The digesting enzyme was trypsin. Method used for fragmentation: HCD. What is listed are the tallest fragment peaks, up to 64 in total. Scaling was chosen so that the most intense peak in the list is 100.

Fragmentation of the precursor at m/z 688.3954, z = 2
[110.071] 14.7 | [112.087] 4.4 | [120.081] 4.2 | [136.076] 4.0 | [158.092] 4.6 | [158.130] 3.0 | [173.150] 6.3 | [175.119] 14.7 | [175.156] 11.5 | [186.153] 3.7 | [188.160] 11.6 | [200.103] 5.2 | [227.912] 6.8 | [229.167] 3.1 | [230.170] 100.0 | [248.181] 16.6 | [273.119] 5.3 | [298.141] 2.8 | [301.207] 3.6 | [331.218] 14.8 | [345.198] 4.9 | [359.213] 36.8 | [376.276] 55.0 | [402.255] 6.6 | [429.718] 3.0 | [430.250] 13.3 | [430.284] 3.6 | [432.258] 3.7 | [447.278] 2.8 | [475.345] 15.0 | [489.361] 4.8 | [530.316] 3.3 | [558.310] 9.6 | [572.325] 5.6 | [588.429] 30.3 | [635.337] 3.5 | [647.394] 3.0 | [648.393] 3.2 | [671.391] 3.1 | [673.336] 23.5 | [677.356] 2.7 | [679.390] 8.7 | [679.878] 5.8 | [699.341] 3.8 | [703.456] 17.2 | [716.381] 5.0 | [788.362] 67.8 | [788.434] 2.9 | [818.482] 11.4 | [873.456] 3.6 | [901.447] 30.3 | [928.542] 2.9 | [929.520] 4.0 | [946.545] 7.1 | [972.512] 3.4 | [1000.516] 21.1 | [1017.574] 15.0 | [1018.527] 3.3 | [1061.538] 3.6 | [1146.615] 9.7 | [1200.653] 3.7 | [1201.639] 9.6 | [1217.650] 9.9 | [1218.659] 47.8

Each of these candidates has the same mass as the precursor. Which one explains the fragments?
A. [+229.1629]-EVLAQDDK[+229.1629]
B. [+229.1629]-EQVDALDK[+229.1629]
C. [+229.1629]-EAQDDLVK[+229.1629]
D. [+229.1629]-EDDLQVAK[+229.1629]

[+229.1629]-EAQDDLVK[+229.1629], choice C.

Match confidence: 99%
Identified fragments:
376.276 y1
475.345 y2
588.429 y3
703.456 y4
818.482 y5
946.545 y6
1017.574 y7
359.213 b1
430.250 b2
558.310 b3
673.336 b4
788.362 b5
901.447 b6
1000.516 b7
929.520 y6-17
331.218 a1
402.255 a2
530.316 a3
873.456 a6
679.390 precursor-18(2+)
679.878 precursor-17(2+)
200.103 internal AQ
230.170 tag ion